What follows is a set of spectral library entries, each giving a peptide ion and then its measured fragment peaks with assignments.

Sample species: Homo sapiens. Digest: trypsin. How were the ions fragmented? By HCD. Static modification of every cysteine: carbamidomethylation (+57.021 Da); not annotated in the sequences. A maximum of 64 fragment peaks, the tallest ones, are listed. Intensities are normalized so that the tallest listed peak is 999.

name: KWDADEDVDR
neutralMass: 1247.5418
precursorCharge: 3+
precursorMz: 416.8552
data:
- mz: 110.071
  ab: 97
- mz: 120.081
  ab: 46
- mz: 129.103
  ab: 687
- mz: 130.050
  ab: 50
- mz: 130.087
  ab: 222
- mz: 136.076
  ab: 185
- mz: 143.118
  ab: 115
- mz: 147.113
  ab: 248
- mz: 158.092
  ab: 91
  assignment: "b2 2+"
- mz: 159.092
  ab: 47
  assignment: "immonium W"
- mz: 175.119
  ab: 999
  assignment: "y1"
- mz: 181.061
  ab: 320
- mz: 187.072
  ab: 48
- mz: 187.108
  ab: 130
- mz: 187.144
  ab: 113
- mz: 199.072
  ab: 176
- mz: 199.108
  ab: 44
- mz: 200.139
  ab: 48
- mz: 207.113
  ab: 56
- mz: 217.082
  ab: 853
- mz: 221.103
  ab: 46
- mz: 227.067
  ab: 106
- mz: 242.150
  ab: 52
- mz: 245.077
  ab: 485
- mz: 246.181
  ab: 211
- mz: 249.098
  ab: 104
- mz: 258.145
  ab: 119
- mz: 272.169
  ab: 49
- mz: 273.119
  ab: 186
  assignment: "y2-NH3"
- mz: 276.155
  ab: 47
- mz: 290.146
  ab: 845
  assignment: "y2"
- mz: 298.155
  ab: 56
  assignment: "b2-NH3"
- mz: 343.198
  ab: 152
- mz: 345.977
  ab: 100
- mz: 351.218
  ab: 109
- mz: 356.231
  ab: 90
- mz: 357.215
  ab: 234
- mz: 374.241
  ab: 170
- mz: 389.214
  ab: 918
  assignment: "y3"
- mz: 399.203
  ab: 113
- mz: 404.188
  ab: 117
- mz: 406.734
  ab: 262
- mz: 408.708
  ab: 149
- mz: 430.211
  ab: 215
  assignment: "b3"
- mz: 457.279
  ab: 46
- mz: 487.323
  ab: 308
- mz: 488.264
  ab: 130
- mz: 501.244
  ab: 207
  assignment: "b4"
- mz: 504.242
  ab: 836
  assignment: "y4"
- mz: 508.244
  ab: 46
- mz: 518.256
  ab: 267
- mz: 563.365
  ab: 54
- mz: 564.367
  ab: 195
- mz: 588.285
  ab: 50
- mz: 588.371
  ab: 832
- mz: 598.260
  ab: 53
  assignment: "b5-H2O"
- mz: 600.336
  ab: 134
- mz: 615.280
  ab: 135
  assignment: "y5-H2O"
- mz: 616.269
  ab: 537
  assignment: "b5"
- mz: 633.286
  ab: 159
  assignment: "y5"
- mz: 638.292
  ab: 43
- mz: 745.311
  ab: 104
  assignment: "b6"
- mz: 788.372
  ab: 95
- mz: 860.348
  ab: 177
  assignment: "b7"
Match probability: 99%

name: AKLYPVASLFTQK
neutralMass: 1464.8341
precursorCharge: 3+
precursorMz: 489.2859
data:
- mz: 101.072
  ab: 156
  assignment: "immonium Q"
- mz: 102.056
  ab: 179
- mz: 110.072
  ab: 440
- mz: 115.087
  ab: 91
- mz: 120.081
  ab: 852
  assignment: "immonium F"
- mz: 129.103
  ab: 999
  assignment: "y1-H2O"
- mz: 130.066
  ab: 149
- mz: 130.087
  ab: 252
  assignment: "y1-NH3"
- mz: 133.086
  ab: 109
- mz: 134.060
  ab: 166
- mz: 136.076
  ab: 601
  assignment: "immonium Y"
- mz: 143.118
  ab: 162
- mz: 147.113
  ab: 400
  assignment: "y1"
- mz: 157.133
  ab: 77
- mz: 158.092
  ab: 92
- mz: 159.092
  ab: 100
- mz: 169.134
  ab: 202
- mz: 173.129
  ab: 342
- mz: 175.119
  ab: 332
- mz: 183.149
  ab: 176
- mz: 187.145
  ab: 78
- mz: 197.128
  ab: 161
- mz: 199.180
  ab: 90
- mz: 200.140
  ab: 104
  assignment: "b2"
- mz: 201.123
  ab: 217
- mz: 211.144
  ab: 189
- mz: 230.114
  ab: 132
- mz: 231.114
  ab: 75
- mz: 233.165
  ab: 108
- mz: 239.151
  ab: 69
- mz: 240.134
  ab: 82
- mz: 249.098
  ab: 76
- mz: 249.161
  ab: 78
- mz: 254.150
  ab: 166
- mz: 257.161
  ab: 157
  assignment: "y2-H2O"
- mz: 258.144
  ab: 239
  assignment: "y2-NH3"
- mz: 260.197
  ab: 204
- mz: 267.109
  ab: 97
- mz: 273.176
  ab: 107
- mz: 275.171
  ab: 139
  assignment: "y2"
- mz: 275.211
  ab: 121
- mz: 287.175
  ab: 90
  assignment: "b5 2+"
- mz: 288.204
  ab: 76
- mz: 324.229
  ab: 69
- mz: 359.166
  ab: 70
- mz: 366.179
  ab: 87
- mz: 376.220
  ab: 313
  assignment: "y3"
- mz: 410.278
  ab: 81
- mz: 433.246
  ab: 208
- mz: 470.335
  ab: 267
- mz: 473.283
  ab: 138
- mz: 476.288
  ab: 343
  assignment: "b4"
- mz: 499.298
  ab: 75
- mz: 505.278
  ab: 103
  assignment: "y4-H2O"
- mz: 523.287
  ab: 370
  assignment: "y4"
- mz: 530.293
  ab: 127
- mz: 573.340
  ab: 164
  assignment: "b5"
- mz: 586.368
  ab: 73
- mz: 636.370
  ab: 137
  assignment: "y5"
- mz: 672.407
  ab: 140
  assignment: "b6"
- mz: 714.410
  ab: 74
- mz: 723.403
  ab: 213
  assignment: "y6"
- mz: 776.437
  ab: 78
  assignment: "y7-H2O"
- mz: 794.441
  ab: 203
  assignment: "y7"
Match probability: 99%